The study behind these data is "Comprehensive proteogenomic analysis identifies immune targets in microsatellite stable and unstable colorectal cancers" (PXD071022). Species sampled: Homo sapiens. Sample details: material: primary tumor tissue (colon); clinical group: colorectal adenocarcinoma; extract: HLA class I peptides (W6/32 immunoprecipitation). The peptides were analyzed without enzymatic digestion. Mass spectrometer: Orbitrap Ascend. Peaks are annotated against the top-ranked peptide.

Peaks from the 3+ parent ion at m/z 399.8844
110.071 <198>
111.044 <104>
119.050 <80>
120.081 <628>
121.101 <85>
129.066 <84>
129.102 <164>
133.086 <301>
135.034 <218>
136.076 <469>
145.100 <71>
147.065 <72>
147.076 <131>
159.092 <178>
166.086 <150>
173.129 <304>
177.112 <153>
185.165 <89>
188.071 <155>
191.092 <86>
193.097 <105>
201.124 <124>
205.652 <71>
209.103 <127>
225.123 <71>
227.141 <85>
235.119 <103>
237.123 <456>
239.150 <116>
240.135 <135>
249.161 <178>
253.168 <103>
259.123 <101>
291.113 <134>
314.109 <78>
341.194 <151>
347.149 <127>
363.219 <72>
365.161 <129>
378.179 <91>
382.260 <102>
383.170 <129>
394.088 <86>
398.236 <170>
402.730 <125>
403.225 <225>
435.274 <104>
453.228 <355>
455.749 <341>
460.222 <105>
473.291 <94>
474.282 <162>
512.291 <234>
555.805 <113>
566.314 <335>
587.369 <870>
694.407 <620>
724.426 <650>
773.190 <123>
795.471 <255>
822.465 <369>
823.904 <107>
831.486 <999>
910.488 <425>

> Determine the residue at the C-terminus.
Tryptophan, i.e. W.

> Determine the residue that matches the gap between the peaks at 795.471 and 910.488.
The gap comes to 115.017. The residue that fits is aspartate (D), residue mass 115.027.

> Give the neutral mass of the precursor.
M = (m/z − 1.00728) × 3 = 1196.631 Da.

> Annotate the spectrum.
474.282 y3 | 587.369 y4 | 724.426 y5 | 795.471 y6 | 398.236 y6(2+) | 910.488 y7 | 455.749 y7(2+) | 512.291 y8(2+) | 555.805 y9(2+) | 147.076 a2 | 110.071 Imm-H | 159.092 Imm-W

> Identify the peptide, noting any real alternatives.
#1 SSLDAHIRLW | 99%
Likely co-fragmented peptide: TYIQKIFRM/3 at m/z 400.56, with 453.228 y3 | 566.314 y4 | 694.407 y5 | 822.465 y6